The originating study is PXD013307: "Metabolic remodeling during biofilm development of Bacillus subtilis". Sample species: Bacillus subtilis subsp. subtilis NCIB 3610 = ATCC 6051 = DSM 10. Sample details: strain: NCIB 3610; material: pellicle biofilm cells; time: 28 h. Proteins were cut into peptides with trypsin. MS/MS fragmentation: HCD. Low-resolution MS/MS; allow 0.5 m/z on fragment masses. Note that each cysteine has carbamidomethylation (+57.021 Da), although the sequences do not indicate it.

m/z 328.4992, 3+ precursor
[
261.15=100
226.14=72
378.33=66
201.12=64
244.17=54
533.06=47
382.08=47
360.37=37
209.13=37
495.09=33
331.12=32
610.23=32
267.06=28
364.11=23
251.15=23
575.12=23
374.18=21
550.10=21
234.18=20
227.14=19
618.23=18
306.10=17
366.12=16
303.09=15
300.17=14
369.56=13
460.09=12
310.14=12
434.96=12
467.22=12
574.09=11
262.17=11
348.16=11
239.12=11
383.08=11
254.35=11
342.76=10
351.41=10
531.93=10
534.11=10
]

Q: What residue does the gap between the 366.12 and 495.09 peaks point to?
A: Here the gap is 128.97, a match for glutamate (E) with its residue mass of 129.04.

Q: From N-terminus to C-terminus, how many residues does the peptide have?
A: The peptide is 8 residues long.

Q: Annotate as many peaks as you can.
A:
201.12  a2
261.15  y2
306.10  b5 2+
310.14  y5 2+
348.16  b3-H2O
366.12  b3
374.18  y3
378.33  y6 2+
434.96  y7 2+
495.09  b4
610.23  b5
618.23  y5

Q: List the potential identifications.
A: DIHEDINK - confident, 99%

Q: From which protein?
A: Bifunctional malic/malolactic enzyme (ytsJ, O34962), residues 46 to 53.

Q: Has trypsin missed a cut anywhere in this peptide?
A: No missed cleavages.